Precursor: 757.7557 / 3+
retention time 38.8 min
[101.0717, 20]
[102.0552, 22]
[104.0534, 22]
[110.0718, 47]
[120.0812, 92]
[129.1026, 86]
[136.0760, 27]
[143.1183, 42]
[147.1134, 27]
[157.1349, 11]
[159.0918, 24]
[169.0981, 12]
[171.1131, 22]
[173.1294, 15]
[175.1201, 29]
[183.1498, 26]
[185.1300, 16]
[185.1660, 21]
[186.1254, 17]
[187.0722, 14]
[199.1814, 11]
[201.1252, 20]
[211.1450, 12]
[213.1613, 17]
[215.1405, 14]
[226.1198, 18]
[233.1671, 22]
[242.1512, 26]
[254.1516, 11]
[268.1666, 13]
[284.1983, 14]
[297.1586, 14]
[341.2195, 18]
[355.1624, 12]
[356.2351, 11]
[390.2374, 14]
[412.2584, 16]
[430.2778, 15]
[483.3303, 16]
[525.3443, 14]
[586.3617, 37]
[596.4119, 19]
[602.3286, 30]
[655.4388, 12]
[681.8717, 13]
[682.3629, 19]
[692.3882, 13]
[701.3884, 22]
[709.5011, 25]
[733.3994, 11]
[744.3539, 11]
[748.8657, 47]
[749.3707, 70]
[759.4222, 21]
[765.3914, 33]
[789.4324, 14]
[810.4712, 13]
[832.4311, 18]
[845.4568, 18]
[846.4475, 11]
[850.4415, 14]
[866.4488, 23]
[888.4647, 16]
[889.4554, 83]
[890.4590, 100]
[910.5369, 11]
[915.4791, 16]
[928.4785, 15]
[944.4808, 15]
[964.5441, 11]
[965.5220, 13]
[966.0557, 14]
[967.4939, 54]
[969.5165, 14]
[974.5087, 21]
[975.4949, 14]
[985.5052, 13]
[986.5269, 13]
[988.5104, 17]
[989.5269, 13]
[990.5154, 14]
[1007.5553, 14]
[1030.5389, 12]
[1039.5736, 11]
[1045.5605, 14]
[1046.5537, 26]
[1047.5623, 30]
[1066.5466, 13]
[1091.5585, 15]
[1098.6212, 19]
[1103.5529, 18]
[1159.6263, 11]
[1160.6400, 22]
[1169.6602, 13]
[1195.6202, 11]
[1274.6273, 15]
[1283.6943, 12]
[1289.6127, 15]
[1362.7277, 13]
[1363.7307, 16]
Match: VLQALVADVPAGAVTTYGDLAAR
ID confidence: confident, 99%
Elemental formula: C101H167N27O32
Precursor error: +8.0 ppm
Species: Nitratidesulfovibrio vulgaris
Interpreted peaks:
mz,ion
967.4939,y_9+
765.3914,y_7+
602.3286,y_6+
175.1201,y_1+
136.0760,Imm-Y
866.4488,y_8+
185.1660,a_2+
101.0717,Imm-Q
341.2195,b_3+
213.1613,b_2+
412.2584,b_4+
1363.7307,y_14+ iso1
430.2778,y_4+
525.3443,b_5+
1362.7277,y_14+
1066.5466,y_10+
681.8717,y_14++
810.4712,b_8+
Likely co-fragmented peptide: KAAVILISDGEANVGMDPVTAAK, 3+, precursor 757.41. Ions: y_1+ 147.1134, y_4+ 390.2374, b_5+ 483.3303, y_6+ 586.3617, y_7+ 701.3884, b_7+ 709.5011, y_8+ 832.4311, y_9+ 889.4554

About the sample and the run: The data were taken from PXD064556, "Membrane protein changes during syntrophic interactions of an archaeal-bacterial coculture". Species listed for the study: Nitratidesulfovibrio vulgaris str. Hildenborough and Methanococcus maripaludis S2. For digestion, trypsin was used. Instrument and fragmentation method: Orbitrap Exploris 480, HCD.